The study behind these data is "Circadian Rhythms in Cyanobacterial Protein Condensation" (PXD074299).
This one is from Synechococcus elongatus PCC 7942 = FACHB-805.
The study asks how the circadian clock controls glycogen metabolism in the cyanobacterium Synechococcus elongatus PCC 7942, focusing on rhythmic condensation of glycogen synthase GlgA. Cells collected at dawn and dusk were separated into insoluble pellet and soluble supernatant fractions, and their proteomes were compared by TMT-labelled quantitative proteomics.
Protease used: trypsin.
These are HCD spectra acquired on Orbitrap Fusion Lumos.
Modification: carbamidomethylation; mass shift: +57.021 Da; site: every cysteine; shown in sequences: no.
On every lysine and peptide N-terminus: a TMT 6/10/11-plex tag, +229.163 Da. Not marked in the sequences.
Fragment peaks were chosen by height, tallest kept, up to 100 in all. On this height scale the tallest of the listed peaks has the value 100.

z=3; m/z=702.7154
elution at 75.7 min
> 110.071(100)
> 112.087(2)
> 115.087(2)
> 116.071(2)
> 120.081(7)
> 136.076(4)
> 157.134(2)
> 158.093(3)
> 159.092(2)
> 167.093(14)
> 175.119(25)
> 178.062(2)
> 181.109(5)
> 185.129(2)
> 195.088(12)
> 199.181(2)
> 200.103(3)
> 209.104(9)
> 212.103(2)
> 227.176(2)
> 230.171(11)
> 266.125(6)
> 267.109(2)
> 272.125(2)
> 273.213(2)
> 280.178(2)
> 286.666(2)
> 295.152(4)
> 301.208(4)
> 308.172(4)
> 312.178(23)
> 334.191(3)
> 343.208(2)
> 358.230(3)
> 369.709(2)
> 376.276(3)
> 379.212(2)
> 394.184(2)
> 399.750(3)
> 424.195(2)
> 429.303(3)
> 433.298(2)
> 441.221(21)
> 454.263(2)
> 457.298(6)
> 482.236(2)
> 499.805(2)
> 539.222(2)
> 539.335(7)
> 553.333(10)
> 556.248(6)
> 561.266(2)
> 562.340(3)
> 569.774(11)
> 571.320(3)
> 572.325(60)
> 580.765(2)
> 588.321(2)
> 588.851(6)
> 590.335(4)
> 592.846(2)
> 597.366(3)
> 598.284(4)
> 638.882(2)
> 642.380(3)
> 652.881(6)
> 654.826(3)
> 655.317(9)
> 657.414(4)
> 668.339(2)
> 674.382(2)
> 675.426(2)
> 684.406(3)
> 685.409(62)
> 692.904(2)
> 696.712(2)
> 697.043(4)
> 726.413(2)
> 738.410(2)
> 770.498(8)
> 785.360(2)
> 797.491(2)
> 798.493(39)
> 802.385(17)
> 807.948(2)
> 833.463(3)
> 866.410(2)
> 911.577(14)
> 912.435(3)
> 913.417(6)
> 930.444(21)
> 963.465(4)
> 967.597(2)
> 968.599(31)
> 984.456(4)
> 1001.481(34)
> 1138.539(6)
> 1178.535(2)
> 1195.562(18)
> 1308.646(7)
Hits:
1. AGVDLILGHAQFVDEHR, probability 99%
Chemical formula: C91[13C]4H149N26[15N]O27 | Theoretical neutral mass: 2105.1221 Da | Error: +1.1 ppm | Matched intensity: 88% | Measured neutral mass: 2105.124 Da | Order not shown by the fragments: none
Labelled peaks:
- Imm-H, 110.07
- Imm-R-NH3, 112.09
- Imm-F, 120.08
- y1-NH3, 158.09
- int(GH-CO), 167.09
- y1, 175.12
- int(HA-CO), 181.11
- int(GH), 195.09
- int(LI-CO), 199.18
- int(AQ), 200.10
- int(HA), 209.10
- int(LI), 227.18
- whole tag, 230.17
- int(GHA), 266.13
- int(EH), 267.11
- int(GVD), 272.13
- a1, 273.21
- y2-NH3, 295.15
- b1, 301.21
- int(LGH), 308.17
- y2, 312.18
- b2, 358.23
- int(LGHA), 379.21
- int(GHAQ), 394.18
- y3-NH3, 424.20
- a3, 429.30
- y3, 441.22
- b3, 457.30
- y4-NH3, 539.22
- b9 2+, 553.33
- y4, 556.25
- y9-NH3 2+, 561.27
- y9 2+, 569.77
- b4, 572.33
- b10 2+, 588.85
- y10 2+, 598.28
- b11 2+, 652.88
- y11 2+, 654.83
- y5, 655.32
- a5, 657.41
- b5, 685.41
- prec-H2O 3+, 696.71
- prec-NH3 3+, 697.04
- b12 2+, 726.41
- a6, 770.50
- y6-NH3, 785.36
- b6, 798.49
- y6, 802.39
- b14 2+, 833.46
- b7, 911.58
- y7-H2O, 912.44
- y7-NH3, 913.42
- y7, 930.44
- b8, 968.60
- y8-NH3, 984.46
- y8, 1001.48
- y9, 1138.54
- y10-NH3, 1178.54
- y10, 1195.56
- y11, 1308.65